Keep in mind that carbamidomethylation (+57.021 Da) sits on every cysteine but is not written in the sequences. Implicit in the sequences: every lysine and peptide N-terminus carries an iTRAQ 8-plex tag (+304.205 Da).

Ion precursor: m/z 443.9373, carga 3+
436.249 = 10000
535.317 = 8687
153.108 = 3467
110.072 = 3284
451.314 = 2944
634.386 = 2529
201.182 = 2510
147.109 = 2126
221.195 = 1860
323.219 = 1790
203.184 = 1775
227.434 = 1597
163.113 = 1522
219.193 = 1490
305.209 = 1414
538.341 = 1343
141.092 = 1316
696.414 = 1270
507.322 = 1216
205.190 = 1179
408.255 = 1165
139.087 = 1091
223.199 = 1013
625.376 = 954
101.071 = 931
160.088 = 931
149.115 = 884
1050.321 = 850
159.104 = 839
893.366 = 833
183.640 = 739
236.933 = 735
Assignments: 451.314: y1 +K, 538.341: y2 +S, 625.376: y3 +S, 696.414: y4 +A, 436.249: b1 +M, 535.317: b2 +V, 634.386: b3 +V, 408.255: a1, 507.322: a2, 305.209: cleaved tag
ID: MVVASSK (confidence 0.99)
Formula: C44[13C]14H104N14[15N]2O16S
Precursor error: -3.5 ppm
Explained intensity: 49%
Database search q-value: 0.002
Observed mass: 1328.790 Da
Residues whose order the peaks leave open: none

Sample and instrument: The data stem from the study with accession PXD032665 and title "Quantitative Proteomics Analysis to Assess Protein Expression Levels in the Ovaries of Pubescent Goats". Species of origin: Capra hircus. Recorded for this sample: strain: Anhui white goat; material: ovary; itraq mix: prepubertal and pubertal ovaries. Digested with trypsin. Note that the instrument was Q Exactive HF.